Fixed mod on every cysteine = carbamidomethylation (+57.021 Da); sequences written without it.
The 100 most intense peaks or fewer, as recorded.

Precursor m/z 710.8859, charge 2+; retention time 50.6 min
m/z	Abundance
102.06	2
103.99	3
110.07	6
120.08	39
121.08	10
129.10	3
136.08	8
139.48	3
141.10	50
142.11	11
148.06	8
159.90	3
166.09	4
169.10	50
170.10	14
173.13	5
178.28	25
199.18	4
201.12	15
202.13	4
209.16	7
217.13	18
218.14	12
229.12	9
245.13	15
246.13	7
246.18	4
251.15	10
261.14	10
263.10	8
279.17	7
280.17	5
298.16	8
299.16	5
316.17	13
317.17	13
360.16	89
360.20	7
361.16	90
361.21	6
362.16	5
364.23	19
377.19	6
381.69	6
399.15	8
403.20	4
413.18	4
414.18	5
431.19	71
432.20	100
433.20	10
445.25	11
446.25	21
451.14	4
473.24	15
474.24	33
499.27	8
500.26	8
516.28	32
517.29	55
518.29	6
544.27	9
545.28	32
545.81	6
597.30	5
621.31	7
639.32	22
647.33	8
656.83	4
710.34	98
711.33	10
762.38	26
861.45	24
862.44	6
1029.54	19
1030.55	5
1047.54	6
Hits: {"LHLPADDVVSIIE": "80%", "another sequence or form": "20%"}
Neutral mass: 1419.757 Da
Assignments:
y1 148.06
y2 261.14
b2 251.15
b3 364.23
b7 762.38
b7^2+ 381.69
b8 861.45
b10 1047.54
b10-H2O 1029.54
Imm-E 102.06
Imm-H 110.07

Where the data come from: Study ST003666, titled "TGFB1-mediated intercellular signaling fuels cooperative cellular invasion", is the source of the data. The sample was obtained from Homo sapiens. The sample: material: conditioned medium; strain: leader subpopulation. Digested with trypsin. MS2 spectra: HCD, acquired on Thermo Orbitrap Fusion Lumos Tribrid.